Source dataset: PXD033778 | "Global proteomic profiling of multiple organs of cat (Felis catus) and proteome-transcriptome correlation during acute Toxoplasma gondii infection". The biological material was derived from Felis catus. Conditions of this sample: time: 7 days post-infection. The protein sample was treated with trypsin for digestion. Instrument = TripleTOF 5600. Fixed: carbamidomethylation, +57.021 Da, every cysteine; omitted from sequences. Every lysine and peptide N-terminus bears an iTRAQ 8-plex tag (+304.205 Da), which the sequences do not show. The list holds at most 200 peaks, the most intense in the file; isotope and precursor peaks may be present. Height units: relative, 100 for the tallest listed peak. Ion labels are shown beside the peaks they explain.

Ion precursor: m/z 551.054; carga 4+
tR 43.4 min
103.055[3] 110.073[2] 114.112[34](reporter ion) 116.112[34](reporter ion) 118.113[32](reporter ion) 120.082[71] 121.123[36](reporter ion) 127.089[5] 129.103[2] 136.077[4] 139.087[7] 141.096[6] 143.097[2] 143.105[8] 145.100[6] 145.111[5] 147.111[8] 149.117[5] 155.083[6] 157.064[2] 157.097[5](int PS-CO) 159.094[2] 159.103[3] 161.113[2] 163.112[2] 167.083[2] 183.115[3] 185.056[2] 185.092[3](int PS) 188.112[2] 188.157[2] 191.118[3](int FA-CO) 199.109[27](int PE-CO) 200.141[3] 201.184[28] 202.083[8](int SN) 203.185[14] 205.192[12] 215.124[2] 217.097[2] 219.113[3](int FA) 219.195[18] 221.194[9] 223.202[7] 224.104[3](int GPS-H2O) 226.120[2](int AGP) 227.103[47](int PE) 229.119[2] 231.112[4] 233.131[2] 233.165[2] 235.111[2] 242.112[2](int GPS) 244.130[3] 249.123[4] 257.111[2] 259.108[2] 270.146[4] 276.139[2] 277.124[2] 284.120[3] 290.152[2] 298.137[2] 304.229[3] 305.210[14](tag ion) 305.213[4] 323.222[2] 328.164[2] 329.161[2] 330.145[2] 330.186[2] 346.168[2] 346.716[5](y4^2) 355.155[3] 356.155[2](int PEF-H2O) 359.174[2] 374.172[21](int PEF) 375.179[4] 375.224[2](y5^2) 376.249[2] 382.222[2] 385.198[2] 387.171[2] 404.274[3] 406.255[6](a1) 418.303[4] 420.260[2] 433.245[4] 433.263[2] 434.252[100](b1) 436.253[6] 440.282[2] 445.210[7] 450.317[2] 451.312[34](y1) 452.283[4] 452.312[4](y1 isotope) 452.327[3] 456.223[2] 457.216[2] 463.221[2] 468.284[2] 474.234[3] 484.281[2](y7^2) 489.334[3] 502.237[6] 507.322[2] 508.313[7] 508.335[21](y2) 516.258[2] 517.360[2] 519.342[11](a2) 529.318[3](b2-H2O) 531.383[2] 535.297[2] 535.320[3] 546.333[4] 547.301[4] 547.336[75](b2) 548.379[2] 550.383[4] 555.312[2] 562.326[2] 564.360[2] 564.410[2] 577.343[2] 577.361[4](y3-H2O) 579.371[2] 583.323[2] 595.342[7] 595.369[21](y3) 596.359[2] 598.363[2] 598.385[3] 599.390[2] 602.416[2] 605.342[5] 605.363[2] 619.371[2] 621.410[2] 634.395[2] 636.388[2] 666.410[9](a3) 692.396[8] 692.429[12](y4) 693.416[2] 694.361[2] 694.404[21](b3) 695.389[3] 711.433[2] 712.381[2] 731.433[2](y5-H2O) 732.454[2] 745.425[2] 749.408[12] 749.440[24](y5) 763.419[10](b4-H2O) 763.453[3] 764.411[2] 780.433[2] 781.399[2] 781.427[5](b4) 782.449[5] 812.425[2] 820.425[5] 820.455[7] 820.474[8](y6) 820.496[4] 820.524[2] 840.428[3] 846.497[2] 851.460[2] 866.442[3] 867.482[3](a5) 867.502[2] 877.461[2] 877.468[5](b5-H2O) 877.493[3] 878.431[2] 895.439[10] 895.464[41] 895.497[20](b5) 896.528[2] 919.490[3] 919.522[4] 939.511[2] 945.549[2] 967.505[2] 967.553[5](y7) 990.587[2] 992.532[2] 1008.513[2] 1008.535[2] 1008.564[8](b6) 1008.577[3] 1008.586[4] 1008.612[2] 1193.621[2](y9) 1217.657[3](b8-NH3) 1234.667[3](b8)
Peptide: ELFSNLPEFAGPSGK (secure)
Modifications: only the fixed ones
Chemical formula: C87[13C]14H157N23[15N]2O29
Calculated monoisotopic mass: 2200.1989 Da
Backbone bonds with an ion: 13 of 14
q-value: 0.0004
Taxon: Felis catus
Stretches of unproven order: P7-E8